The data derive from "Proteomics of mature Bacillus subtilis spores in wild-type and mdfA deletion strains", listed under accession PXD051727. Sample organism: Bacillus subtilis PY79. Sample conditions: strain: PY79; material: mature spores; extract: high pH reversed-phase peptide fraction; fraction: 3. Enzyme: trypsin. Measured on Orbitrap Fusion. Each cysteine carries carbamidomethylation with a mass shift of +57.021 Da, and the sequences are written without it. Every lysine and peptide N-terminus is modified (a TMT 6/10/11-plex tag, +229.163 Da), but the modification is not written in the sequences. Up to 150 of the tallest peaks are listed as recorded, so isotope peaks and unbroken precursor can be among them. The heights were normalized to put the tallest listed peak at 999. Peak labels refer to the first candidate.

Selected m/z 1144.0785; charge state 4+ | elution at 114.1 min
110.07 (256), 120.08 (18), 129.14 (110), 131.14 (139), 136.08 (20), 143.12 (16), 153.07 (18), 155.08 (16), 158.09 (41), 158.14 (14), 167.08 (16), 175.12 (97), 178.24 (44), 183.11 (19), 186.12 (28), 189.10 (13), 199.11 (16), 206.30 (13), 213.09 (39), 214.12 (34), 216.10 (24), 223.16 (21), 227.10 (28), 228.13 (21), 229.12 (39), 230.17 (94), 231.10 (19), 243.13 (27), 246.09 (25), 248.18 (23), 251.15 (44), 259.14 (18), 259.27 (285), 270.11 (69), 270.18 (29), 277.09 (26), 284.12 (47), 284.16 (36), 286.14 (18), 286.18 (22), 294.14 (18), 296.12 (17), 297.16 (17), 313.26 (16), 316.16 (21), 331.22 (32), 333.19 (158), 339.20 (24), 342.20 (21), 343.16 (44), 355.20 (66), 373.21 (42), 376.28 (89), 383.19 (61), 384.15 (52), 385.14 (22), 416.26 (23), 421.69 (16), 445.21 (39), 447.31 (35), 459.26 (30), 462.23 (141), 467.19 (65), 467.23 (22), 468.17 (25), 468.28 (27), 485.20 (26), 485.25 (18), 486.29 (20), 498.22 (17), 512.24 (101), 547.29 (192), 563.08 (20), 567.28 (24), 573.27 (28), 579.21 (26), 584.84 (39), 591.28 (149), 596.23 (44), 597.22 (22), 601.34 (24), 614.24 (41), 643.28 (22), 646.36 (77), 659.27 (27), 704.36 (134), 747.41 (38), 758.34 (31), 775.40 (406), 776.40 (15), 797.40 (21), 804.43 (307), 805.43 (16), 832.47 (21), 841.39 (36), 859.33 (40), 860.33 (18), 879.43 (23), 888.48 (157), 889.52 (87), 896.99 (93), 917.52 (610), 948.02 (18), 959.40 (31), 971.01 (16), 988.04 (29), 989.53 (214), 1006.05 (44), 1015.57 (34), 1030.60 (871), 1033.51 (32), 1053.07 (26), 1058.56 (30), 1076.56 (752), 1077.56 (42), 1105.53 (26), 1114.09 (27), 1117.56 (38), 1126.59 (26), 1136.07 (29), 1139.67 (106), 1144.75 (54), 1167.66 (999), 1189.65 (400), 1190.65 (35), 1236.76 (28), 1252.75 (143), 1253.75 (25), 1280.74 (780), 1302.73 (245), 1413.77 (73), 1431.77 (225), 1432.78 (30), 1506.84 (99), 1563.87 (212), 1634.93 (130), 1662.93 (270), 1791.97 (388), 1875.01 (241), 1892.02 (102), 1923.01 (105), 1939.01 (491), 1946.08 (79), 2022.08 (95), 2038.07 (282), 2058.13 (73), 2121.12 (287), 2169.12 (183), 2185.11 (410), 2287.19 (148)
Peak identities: 175.12 (y1), 333.19 (y3), 462.23 (y4), 591.28 (y5), 704.36 (y6), 775.40 (y7), 888.48 (y8), 989.53 (y9), 1076.56 (y10), 1189.65 (y11), 1302.73 (y12), 1431.77 (y13), 331.22 (b1), 547.29 (b3), 646.36 (b4), 747.41 (b5), 804.43 (b6), 917.52 (b7), 1030.60 (b8), 1167.66 (b9), 1280.74 (b10), 1506.84 (b12), 1563.87 (b13), 1662.93 (b14), 1791.97 (b15), 1923.01 (b16), 2022.08 (b17), 2169.12 (b18), 158.09 (y1-NH3), 259.14 (y2-NH3), 316.16 (y3-NH3), 445.21 (y4-NH3), 573.27 (y5-H2O), 1058.56 (y10-H2O), 1413.77 (y13-H2O), 889.52 (a7), 1139.67 (a9), 1252.75 (a10), 1634.93 (a14), 155.08 (int PG), 186.12 (int NV-CO), 199.11 (int PE-CO), 213.09 (int TE-H2O), 214.12 (int NV), 216.10 (int NT), 223.16 (int IH-CO), 227.10 (int PE), 229.12 (int VE), 231.10 (int TE), 243.13 (int EL), 251.15 (int IH), 270.11 (int PGD), 277.09 (int EM[+15.9949]), 284.12 (int PEG), 286.14 (int EGV), 286.18 (int TIA), 342.20 (int VEL), 343.16 (int NVE), 373.21 (int STIA), 383.19 (int PEGV), 384.15 (int PGDN), 485.20 (int PGDNT), 512.24 (int PEGVE), 614.24 (int PGDNTE), 643.28 (int PEGVEM), 110.07 (imm H), 230.17 (intact tag), 129.14 (reporter ion), 131.14 (reporter ion), 776.40 (y7 isotope), 805.43 (b6 isotope), 1077.56 (y10 isotope), 1190.65 (y11 isotope), 1253.75 (a10 isotope), 1432.78 (y13 isotope)
Assignment: TTDVTGIIHLPEGVEMVM[+15.9949]PGDNTEM[+15.9949]NVELISTIAIEEGTR
Confidence: 80%
Other contenders: TTDVTGIIHLPEGVEM[+15.9949]VMPGDNTEM[+15.9949]NVELISTIAIEEGTR - 10%; other - 10%
Localization is not certain.